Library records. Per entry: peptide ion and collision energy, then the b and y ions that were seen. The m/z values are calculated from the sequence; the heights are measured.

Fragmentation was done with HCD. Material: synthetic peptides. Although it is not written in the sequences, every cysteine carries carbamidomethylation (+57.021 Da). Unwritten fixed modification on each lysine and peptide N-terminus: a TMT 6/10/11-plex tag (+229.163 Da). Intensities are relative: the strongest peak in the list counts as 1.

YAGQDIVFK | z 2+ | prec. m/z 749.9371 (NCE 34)
mz[764.38]=1.00 <b5>
mz[523.34]=0.76 <y2>
mz[393.23]=0.74 <b1>
mz[376.28]=0.68 <y1>
mz[735.50]=0.56 <y4>
mz[464.27]=0.44 <b2>
mz[622.41]=0.41 <y3>
mz[877.46]=0.32 <b6>
mz[976.53]=0.29 <b7>
mz[1106.64]=0.22 <y8>
mz[1035.60]=0.19 <y7>
mz[521.29]=0.18 <b3>
mz[649.35]=0.18 <b4>
mz[850.52]=0.14 <y5>
mz[1123.60]=0.09 <b8>
mz[978.58]=0.05 <y6>

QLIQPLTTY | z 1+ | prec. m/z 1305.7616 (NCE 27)
mz[712.46]=1.00 <b4>
mz[584.40]=0.34 <b3>
mz[922.59]=0.22 <b6>
mz[1023.64]=0.20 <b7>
mz[1124.69]=0.15 <b8>
mz[471.31]=0.13 <b2>
mz[594.31]=0.08 <y5>
mz[358.23]=0.06 <b1>
mz[722.37]=0.04 <y6>
mz[809.51]=0.02 <b5>

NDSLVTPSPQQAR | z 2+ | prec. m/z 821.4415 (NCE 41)
mz[459.24]=1.00 <b2>
mz[546.27]=0.82 <b3>
mz[659.36]=0.81 <b4>
mz[758.42]=0.56 <b5>
mz[175.12]=0.51 <y1>
mz[783.41]=0.45 <y7>
mz[344.21]=0.32 <b1>
mz[1183.64]=0.31 <y11>
mz[859.47]=0.28 <b6>
mz[599.33]=0.22 <y5>
mz[884.46]=0.21 <y8>
mz[983.53]=0.17 <y9>
mz[246.16]=0.10 <y2>
mz[1043.56]=0.08 <b8>
mz[1096.61]=0.08 <y10>
mz[374.21]=0.07 <y3>
mz[1298.67]=0.06 <y12>
mz[686.36]=0.05 <y6>
mz[1140.61]=0.05 <b9>
mz[502.27]=0.03 <y4>
mz[956.53]=0.01 <b7>

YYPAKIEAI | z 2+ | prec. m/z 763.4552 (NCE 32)
mz[662.39]=1.00 <b7^2>
mz[393.23]=0.65 <b1>
mz[556.30]=0.64 <b2>
mz[970.61]=0.63 <y7>
mz[697.91]=0.60 <b8^2>
mz[541.33]=0.36 <b5^2>
mz[597.87]=0.33 <b6^2>
mz[1133.68]=0.28 <y8>
mz[802.52]=0.09 <y5>
mz[724.39]=0.06 <b4>
mz[567.34]=0.04 <y8^2>
mz[873.56]=0.04 <y6>
mz[485.81]=0.03 <y7^2>
mz[653.35]=0.02 <b3>
mz[1081.64]=0.01 <b5>

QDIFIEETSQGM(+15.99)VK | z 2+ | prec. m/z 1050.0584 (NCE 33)
mz[473.26]=1.00 <b2>
mz[376.28]=0.56 <y1>
mz[733.41]=0.53 <b4>
mz[586.34]=0.51 <b3>
mz[846.49]=0.35 <b5>
mz[975.53]=0.32 <b6>
mz[358.23]=0.28 <b1>
mz[475.34]=0.20 <y2>
mz[1104.58]=0.17 <b7>
mz[679.40]=0.11 <y4>
mz[1205.63]=0.08 <b8>
mz[995.54]=0.07 <y7>
mz[894.49]=0.06 <y6>
mz[1253.62]=0.06 <y9>
mz[1124.58]=0.04 <y8>
mz[622.38]=0.03 <y3>
mz[807.46]=0.03 <y5>
mz[1292.66]=0.03 <b9>
mz[1366.71]=0.03 <y10>
mz[1420.72]=0.03 <b10>
mz[1477.74]=0.03 <b11>
mz[1513.78]=0.03 <y11>

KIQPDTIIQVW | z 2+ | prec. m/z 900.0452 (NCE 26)
mz[748.47]=1.00 <b9^2>
mz[798.00]=0.64 <b10^2>
mz[684.44]=0.35 <b8^2>
mz[627.89]=0.22 <b7^2>
mz[1367.87]=0.09 <b8>
mz[520.83]=0.07 <b5^2>
mz[571.35]=0.06 <b6^2>
mz[828.57]=0.06 <b3>
mz[1254.78]=0.06 <b7>
mz[304.17]=0.04 <y2>
mz[205.10]=0.03 <y1>
mz[1495.92]=0.03 <b9>
mz[432.22]=0.02 <y3>
mz[1040.65]=0.02 <b5>
mz[1141.70]=0.02 <b6>
mz[587.43]=0.01 <b1>
mz[700.51]=0.01 <b2>
mz[971.52]=0.01 <y8>

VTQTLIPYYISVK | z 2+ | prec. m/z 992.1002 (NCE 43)
mz[659.39]=1.00 <b4>
mz[772.48]=0.79 <b5>
mz[376.28]=0.62 <y1>
mz[329.24]=0.56 <b1>
mz[562.38]=0.50 <y3>
mz[558.34]=0.48 <b3>
mz[430.29]=0.30 <b2>
mz[885.56]=0.30 <b6>
mz[1098.64]=0.24 <y7>
mz[475.34]=0.21 <y2>
mz[675.46]=0.15 <y4>
mz[838.52]=0.10 <y5>
mz[1001.59]=0.03 <y6>
mz[1145.68]=0.02 <b8>
mz[1211.72]=0.02 <y8>

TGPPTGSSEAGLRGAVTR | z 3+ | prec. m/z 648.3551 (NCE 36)
mz[450.77]=1.00 <y9^2>
mz[806.92]=0.90 <y17^2>
mz[175.12]=0.68 <y1>
mz[388.24]=0.63 <b2>
mz[778.41]=0.58 <y16^2>
mz[884.97]=0.52 <b17^2>
mz[331.22]=0.37 <b1>
mz[503.29]=0.35 <y5>
mz[1043.52]=0.33 <b9>
mz[729.89]=0.25 <y15^2>
mz[834.45]=0.23 <b16^2>
mz[784.92]=0.22 <b15^2>
mz[683.39]=0.18 <b5>
mz[740.41]=0.18 <b6>
mz[720.89]=0.15 <b13^2>
mz[827.45]=0.14 <b7>
mz[914.48]=0.14 <b8>
mz[485.29]=0.11 <b3>
mz[630.84]=0.09 <y13^2>
mz[1171.58]=0.08 <b11>
mz[276.17]=0.06 <y2>
mz[681.36]=0.06 <y14^2>
mz[900.54]=0.06 <y9>
mz[749.40]=0.05 <b14^2>
mz[375.24]=0.04 <y3>
mz[415.25]=0.04 <y8^2>
mz[446.27]=0.04 <y4>
mz[558.81]=0.04 <y11^2>
mz[602.33]=0.04 <y12^2>
mz[1114.56]=0.04 <b10>
mz[386.74]=0.03 <y7^2>
mz[1284.66]=0.03 <b12>
mz[330.20]=0.02 <y6^2>
mz[515.29]=0.02 <y10^2>

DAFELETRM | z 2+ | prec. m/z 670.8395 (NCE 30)
mz[407.21]=1.00 <y3>
mz[934.47]=0.49 <b6>
mz[692.35]=0.46 <b4>
mz[596.31]=0.37 <b8^2>
mz[345.20]=0.30 <b1>
mz[649.33]=0.29 <y5>
mz[805.43]=0.21 <b5>
mz[996.48]=0.15 <y8>
mz[416.23]=0.13 <b2>
mz[563.30]=0.12 <b3>
mz[925.44]=0.06 <y7>
mz[150.06]=0.04 <y1>
mz[778.38]=0.04 <y6>
mz[1035.52]=0.04 <b7>
mz[306.16]=0.03 <y2>
mz[536.25]=0.02 <y4>

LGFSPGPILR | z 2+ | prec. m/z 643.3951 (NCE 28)
mz[634.38]=1.00 <b4>
mz[175.12]=0.69 <y1>
mz[343.25]=0.67 <b1>
mz[943.54]=0.56 <y9>
mz[652.41]=0.37 <y6>
mz[788.45]=0.28 <b6>
mz[1111.67]=0.28 <b9>
mz[547.34]=0.26 <b3>
mz[998.59]=0.24 <b8>
mz[739.45]=0.22 <y7>
mz[400.28]=0.16 <b2>
mz[886.51]=0.10 <y8>
mz[288.20]=0.06 <y2>

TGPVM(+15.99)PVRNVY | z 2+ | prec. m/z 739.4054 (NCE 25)
mz[648.87]=1.00 <b10^2>
mz[331.22]=0.74 <b1>
mz[731.40]=0.42 <b5>
mz[388.24]=0.41 <b2>
mz[542.31]=0.41 <b8^2>
mz[599.33]=0.31 <b9^2>
mz[584.36]=0.30 <b4>
mz[747.41]=0.23 <y6>
mz[551.29]=0.12 <y4>
mz[1147.59]=0.09 <y10>
mz[927.52]=0.07 <b7>
mz[574.30]=0.05 <y10^2>
mz[281.15]=0.04 <y2>
mz[182.08]=0.03 <y1>
mz[894.45]=0.03 <y7>
mz[395.19]=0.02 <y3>